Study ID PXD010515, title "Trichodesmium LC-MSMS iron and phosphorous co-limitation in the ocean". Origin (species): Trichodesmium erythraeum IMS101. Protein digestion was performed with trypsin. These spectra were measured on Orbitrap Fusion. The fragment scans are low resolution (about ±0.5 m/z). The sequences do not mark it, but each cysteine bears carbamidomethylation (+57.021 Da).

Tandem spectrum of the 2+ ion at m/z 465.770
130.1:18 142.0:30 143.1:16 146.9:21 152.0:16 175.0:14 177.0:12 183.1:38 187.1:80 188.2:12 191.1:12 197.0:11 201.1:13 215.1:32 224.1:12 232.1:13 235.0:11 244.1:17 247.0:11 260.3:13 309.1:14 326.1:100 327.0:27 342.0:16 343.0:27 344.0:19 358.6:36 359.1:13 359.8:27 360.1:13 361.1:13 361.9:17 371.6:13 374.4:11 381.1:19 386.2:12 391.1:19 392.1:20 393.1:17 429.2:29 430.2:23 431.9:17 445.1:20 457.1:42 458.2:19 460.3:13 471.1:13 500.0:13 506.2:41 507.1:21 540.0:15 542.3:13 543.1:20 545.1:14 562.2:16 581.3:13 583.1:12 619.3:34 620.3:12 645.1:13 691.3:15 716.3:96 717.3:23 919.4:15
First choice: ITPLDMLK (secure, 99%)
Modifications: none
Formula: C42H75N9O12S
Backbone bonds with an ion: 5 of 7
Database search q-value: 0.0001
Source protein: Putative agmatinase (Tery_3780, Q10Y47)
Species: Trichodesmium erythraeum
Marked peaks:
716.3	y6
187.1	a2
457.1	parent-H2O²⁺
506.2	y4
358.6	y6²⁺
619.3	y5
215.1	b2
717.3	y6 isotope
146.9	y1
391.1	y3
620.3	y5 isotope
197.0	b2-H2O